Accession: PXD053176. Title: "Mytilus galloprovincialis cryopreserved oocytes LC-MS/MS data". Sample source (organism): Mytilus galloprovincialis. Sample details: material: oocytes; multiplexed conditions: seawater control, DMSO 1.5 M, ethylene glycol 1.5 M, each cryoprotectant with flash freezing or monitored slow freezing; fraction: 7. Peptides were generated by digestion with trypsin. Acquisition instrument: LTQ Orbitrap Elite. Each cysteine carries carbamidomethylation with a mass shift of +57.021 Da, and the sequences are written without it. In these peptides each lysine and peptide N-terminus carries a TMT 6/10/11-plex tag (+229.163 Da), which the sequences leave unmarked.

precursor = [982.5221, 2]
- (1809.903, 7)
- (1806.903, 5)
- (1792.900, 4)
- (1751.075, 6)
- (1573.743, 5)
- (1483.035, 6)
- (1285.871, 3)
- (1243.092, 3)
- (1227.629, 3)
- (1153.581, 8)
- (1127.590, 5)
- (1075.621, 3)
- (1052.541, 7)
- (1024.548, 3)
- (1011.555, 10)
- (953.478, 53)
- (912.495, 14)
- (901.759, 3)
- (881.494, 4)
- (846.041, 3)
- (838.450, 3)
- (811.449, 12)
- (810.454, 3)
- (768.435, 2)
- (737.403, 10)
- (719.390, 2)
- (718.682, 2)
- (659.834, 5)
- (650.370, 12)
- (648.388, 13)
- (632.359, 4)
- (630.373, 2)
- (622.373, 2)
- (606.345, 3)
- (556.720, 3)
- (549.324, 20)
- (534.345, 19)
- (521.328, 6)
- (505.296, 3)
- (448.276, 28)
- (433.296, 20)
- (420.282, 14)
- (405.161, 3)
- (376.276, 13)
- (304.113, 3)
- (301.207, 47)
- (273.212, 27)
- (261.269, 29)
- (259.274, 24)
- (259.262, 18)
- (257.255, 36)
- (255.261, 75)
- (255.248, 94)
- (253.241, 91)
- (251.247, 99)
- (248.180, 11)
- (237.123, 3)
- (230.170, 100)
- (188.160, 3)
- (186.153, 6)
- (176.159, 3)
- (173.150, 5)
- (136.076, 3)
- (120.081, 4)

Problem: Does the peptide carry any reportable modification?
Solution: No modifications to list.

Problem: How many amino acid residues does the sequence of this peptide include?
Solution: 14 residues.

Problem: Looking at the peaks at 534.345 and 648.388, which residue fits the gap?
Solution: Peak-to-peak difference 114.043; matches asparagine (N), residue mass 114.043.

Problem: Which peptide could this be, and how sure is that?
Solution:
1. AFTTSTDVTYNTGK [high]

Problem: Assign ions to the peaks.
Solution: immonium F 120.081, immonium Y 136.076, tag ion 230.170, a(1)+ 273.212, b(1)+ 301.207, int STD 304.113, y(1)+ 376.276, int TSTD 405.161, a(2)+ 420.282, y(2)+ 433.296, b(2)+ 448.276, a(3)+ 521.328, y(3)+ 534.345, b(3)+ 549.324, a(4)+ 622.373, y(4)-H2O+ 630.373, b(4)-H2O+ 632.359, y(4)+ 648.388, b(4)+ 650.370, b(5)-H2O+ 719.390, b(5)+ 737.403, a(6)+ 810.454, y(5)+ 811.449, b(6)+ 838.450, y(6)+ 912.495, b(7)+ 953.478, a(8)+ 1024.548, b(8)+ 1052.541